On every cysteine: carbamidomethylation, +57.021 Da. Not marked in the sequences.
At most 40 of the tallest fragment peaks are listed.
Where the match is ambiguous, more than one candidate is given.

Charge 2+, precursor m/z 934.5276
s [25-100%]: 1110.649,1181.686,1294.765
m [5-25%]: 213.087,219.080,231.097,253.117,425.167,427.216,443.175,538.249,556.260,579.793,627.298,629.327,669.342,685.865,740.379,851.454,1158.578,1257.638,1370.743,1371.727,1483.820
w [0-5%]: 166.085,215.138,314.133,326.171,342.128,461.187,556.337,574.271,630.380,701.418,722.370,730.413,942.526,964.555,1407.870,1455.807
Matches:
* ETETILAPAIQAGLEALK: highly likely
Precursor mass error: +5.6 ppm
Intensity explained: 63%
Cleavages seen: 7 of 17
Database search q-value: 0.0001
Protein: Protein transport protein Sec24C (NEZAVI_LOCUS12574, A0A9P0HLV5)
Location: 780-797
Organism: Nezara viridula
Precursor neutral mass: 1867.041 Da
What each peak is: [(213.087, "b2-H2O"), (215.138, "internal-TI"), (231.097, "b2"), (342.128, "b3-H2O"), (443.175, "b4-H2O"), (461.187, "b4"), (556.260, "b5-H2O"), (556.337, "y5-NH3"), (574.271, "b5"), (630.380, "y6"), (669.342, "b6-H2O"), (701.418, "y7"), (740.379, "b7-H2O"), (1110.649, "y11"), (1181.686, "y12"), (1294.765, "y13")]

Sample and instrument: Source organism: Nezara viridula. The sample: material: salivary glands; sex and stage: mature female; extract: soluble protein extract, trypsin digest. Cleavage enzyme: trypsin. Note that the instrument was Q Exactive Plus.